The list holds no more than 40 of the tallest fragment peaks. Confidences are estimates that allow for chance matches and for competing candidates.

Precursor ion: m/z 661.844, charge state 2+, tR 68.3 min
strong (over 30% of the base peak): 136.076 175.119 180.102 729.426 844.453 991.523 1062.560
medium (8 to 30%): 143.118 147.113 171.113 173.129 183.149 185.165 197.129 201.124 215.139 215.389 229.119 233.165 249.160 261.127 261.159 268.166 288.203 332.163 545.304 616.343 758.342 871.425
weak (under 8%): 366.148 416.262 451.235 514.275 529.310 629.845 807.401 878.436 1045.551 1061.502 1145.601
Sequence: IM[+15.9949]AFDLAEQIR
Match confidence: high, 99%
Theoretical neutral mass: 1321.6700 Da | Explained intensity: 57% | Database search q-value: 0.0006
Matched peaks: 175.119 (y1), 288.203 (y2), 416.262 (y3), 545.304 (y4), 616.343 (y5), 729.426 (y6), 844.453 (y7), 991.523 (y8), 1062.560 (y9), 261.127 (b2), 332.163 (b3), 1145.601 (y10-CH4SO), 197.129 (b2-CH4SO), 268.166 (b3-CH4SO), 629.845 (precursor-CH4SO(2+)), 201.124 (internal DL-CO), 229.119 (internal DL), 366.148 (internal M[+15.9949]AF)

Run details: Enzyme used for proteolysis: trypsin. What were the spectra measured on? Q Exactive.